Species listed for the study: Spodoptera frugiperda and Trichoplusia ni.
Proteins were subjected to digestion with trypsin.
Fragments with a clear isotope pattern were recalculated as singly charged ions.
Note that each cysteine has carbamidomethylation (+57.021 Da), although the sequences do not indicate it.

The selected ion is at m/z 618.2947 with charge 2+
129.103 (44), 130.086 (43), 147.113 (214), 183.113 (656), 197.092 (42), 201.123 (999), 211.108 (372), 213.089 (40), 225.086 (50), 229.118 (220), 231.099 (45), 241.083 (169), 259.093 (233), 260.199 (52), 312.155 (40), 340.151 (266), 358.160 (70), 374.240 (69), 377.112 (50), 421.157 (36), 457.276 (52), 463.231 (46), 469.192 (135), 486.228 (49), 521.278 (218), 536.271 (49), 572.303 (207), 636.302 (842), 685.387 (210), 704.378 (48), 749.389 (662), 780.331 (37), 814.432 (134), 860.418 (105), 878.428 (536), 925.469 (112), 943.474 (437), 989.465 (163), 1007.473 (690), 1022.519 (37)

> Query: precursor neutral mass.
Taking the proton mass 1.00728 off the m/z and then multiplying by 2 gives 1234.575 Da.

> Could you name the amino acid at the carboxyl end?
Residue: lysine (K).

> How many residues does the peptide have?
Residue count: 10.

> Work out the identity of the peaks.
  129.10 y1-H2O
  130.09 y1-NH3
  147.11 y1
  201.12 a2
  211.11 b2-H2O
  229.12 b2
  231.10 internal EE-CO
  241.08 internal EE-H2O
  259.09 internal EE
  260.20 y2
  340.15 b3-H2O
  358.16 b3
  374.24 y3
  377.11 internal DM(+15.99)N
  457.28 y4-CH4SO
  469.19 b4-H2O
  521.28 y4
  572.30 y5-CH4SO
  636.30 y5
  685.39 y6-CH4SO
  749.39 y6
  814.43 y7-CH4SO
  860.42 y7-H2O
  878.43 y7
  943.47 y8-CH4SO
  989.47 y8-H2O
  1007.47 y8

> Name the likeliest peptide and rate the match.
EVEELDM(+15.99)NIK (prob. 0.99)

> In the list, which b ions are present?
b2 and b3.

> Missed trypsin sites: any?
Missed sites: 0.